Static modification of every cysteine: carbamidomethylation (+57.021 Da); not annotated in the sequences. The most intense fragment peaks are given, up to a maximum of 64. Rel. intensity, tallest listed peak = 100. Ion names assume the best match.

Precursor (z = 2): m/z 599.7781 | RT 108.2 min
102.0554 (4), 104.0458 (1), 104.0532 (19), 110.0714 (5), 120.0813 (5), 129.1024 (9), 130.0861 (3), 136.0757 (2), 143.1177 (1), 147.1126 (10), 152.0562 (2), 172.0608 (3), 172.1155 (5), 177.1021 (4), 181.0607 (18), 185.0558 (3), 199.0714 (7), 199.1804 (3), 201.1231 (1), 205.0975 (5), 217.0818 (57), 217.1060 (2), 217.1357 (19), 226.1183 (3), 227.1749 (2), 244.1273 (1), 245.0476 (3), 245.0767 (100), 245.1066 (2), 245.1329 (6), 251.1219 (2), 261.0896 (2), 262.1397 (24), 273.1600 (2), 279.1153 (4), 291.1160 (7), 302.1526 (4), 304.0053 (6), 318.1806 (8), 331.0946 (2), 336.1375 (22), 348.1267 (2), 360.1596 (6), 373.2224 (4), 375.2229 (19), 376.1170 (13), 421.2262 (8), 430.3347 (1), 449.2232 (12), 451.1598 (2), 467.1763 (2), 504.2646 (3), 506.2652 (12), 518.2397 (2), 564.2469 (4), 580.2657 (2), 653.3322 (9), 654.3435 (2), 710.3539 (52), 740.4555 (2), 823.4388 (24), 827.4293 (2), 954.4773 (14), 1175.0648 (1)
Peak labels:
  147.1126 y1 +K
  262.1397 y2 +D
  375.2229 y3 +I
  506.2652 y4 +M
  653.3322 y5 +F
  710.3539 y6 +G
  823.4388 y7 +I
  954.4773 y8 +M
  245.0767 b2 +DE
  376.1170 b3 +M
  129.1024 y1-H2O
  130.0861 y1-NH3
  244.1273 y2-H2O
  217.0818 a2
  177.1021 GF-CO internal
  205.0975 GF internal
  217.1357 MI-CO internal
  245.1329 MI internal
  251.1219 FM-CO internal
  261.0896 EM internal
  279.1153 FM internal
  302.1526 MIG internal
  318.1806 IGF internal
  336.1375 GFM internal
  360.1596 MID internal
  449.2232 MIGF internal
  102.0554 immonium E
  104.0532 immonium M
  120.0813 immonium F
Proposed sequence: DEMIGFMIDK
Chance of being right: 0.99
PTMs: none | Error: +0.6 ppm | Intensity explained: 80% | Backbone bonds with an ion: 8 of 9 | Source protein: CheW-like protein (cheW, A0AAI8MQ25) | Position in protein: 106-115 | Species: Helicobacter cinaedi | Precursor neutral mass: 1197.542 Da | Order not fixed by the main ion series: D1-E2

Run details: Organism(s): Helicobacter cinaedi CCUG 18818 = ATCC BAA-847. Sample details: strain: ATCC BAA-847. Peptides were produced with trypsin as the protease. Spectra were acquired on Q Exactive HF.